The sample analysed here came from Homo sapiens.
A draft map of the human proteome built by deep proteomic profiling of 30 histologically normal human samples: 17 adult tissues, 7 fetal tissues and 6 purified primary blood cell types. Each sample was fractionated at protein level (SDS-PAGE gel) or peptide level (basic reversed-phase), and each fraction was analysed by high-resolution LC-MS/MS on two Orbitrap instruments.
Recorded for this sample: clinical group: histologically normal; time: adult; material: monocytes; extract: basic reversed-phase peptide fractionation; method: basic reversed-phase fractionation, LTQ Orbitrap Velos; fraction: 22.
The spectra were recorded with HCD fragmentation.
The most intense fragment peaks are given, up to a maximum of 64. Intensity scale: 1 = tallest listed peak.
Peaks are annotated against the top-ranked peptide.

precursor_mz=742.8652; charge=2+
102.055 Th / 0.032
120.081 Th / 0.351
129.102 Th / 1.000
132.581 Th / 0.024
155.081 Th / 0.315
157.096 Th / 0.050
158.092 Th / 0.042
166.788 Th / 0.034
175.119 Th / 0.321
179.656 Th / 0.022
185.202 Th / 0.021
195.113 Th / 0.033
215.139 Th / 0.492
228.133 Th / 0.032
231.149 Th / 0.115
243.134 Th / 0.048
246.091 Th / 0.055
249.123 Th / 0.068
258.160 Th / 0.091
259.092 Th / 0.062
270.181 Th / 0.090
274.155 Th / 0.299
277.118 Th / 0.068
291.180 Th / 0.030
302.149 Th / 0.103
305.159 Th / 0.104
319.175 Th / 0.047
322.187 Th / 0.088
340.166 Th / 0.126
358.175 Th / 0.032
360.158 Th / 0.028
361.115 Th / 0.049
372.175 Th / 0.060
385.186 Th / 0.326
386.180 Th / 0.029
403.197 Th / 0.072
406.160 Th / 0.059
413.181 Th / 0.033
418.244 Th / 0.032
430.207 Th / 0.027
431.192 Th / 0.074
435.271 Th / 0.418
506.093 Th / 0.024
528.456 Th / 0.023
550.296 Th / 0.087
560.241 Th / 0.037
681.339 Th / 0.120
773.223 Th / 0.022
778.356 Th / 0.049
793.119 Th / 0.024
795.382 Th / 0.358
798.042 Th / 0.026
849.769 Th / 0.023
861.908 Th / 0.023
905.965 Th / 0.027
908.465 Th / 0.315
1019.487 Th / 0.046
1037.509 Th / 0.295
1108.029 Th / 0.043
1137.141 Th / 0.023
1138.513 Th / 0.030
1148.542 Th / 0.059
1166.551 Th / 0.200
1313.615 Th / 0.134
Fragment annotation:
- y1, 175.119
- y2, 322.187
- y3, 435.271
- y4, 550.296
- y5, 681.339
- y6, 795.382
- y7, 908.465
- y8, 1037.509
- y9, 1166.551
- y10, 1313.615
- b2, 319.175
- y1-17, 158.092
- y2-17, 305.159
- y3-17, 418.244
- y6-17, 778.356
- y9-18, 1148.542
- b2-17, 302.149
- b3-18, 430.207
- b3-17, 431.192
- a2, 291.180
- int. EL-28, 215.139
- int. LN, 228.133
- int. EL, 243.134
- int. NM, 246.091
- int. FE-28, 249.123
- int. EE, 259.092
- int. FE, 277.118
- int. MDL, 360.158
- int. NMD, 361.115
- int. EEL, 372.175
- int. FEE, 406.160
- imm(E), 102.055
- imm(F), 120.081
What it could be:
  [Carbamyl]-KFEELNMDLFR (prob. 0.99)
Formula: C66H101N17O20S
Bond coverage: 10 of 10
From protein: Endoplasmic reticulum chaperone BiP (HSPA5, P11021)
Residues whose order the peaks leave open: none